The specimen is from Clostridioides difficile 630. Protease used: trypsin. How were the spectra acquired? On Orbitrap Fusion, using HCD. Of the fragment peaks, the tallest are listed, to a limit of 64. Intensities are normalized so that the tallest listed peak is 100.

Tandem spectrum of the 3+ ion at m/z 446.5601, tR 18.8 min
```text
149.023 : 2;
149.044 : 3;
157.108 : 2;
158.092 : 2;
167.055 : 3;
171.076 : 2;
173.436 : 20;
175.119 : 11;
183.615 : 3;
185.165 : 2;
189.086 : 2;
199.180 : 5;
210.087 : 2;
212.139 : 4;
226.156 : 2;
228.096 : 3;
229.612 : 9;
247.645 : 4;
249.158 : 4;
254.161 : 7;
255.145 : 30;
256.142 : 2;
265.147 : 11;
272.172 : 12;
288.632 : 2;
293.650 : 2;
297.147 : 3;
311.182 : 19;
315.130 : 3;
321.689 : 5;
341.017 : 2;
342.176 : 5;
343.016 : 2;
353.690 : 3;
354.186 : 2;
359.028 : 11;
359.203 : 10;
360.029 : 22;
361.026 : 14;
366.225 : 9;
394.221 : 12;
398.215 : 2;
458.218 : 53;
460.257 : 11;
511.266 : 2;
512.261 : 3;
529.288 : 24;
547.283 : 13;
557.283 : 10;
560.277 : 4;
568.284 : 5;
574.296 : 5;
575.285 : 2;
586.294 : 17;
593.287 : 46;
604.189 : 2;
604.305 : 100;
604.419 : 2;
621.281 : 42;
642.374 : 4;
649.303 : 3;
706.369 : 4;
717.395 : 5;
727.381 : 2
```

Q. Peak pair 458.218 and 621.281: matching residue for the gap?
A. Delta = 163.063; match: tyrosine (Y) (residue mass 163.063).

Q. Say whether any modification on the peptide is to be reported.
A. Yes. To report: oxidation on M4.

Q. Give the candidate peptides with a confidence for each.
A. RPGM[+15.9949]YIGSTSPR
Probability: 0.99

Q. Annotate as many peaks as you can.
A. y1 at 175.119, y2 at 272.172, y3 at 359.203, y5 at 547.283, y6 at 604.305, y7 at 717.395, b2 at 254.161, b3 at 311.182, b4 at 458.218, b4++ at 229.612, b5 at 621.281, y1-H2O at 157.108, y1-NH3 at 158.092, y2-NH3 at 255.145, y3-NH3 at 342.176, y6-H2O at 586.294, y6-H2O++ at 293.650, b4-CH4SO at 394.221, b5-CH4SO at 557.283, a5 at 593.287, internal ST-H2O at 171.076, internal ST at 189.086

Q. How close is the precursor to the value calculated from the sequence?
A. The computed m/z is 446.5592; the error is therefore +2.0 ppm.

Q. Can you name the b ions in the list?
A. b2, b3, b4 and b5.

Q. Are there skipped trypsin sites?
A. Zero missed sites.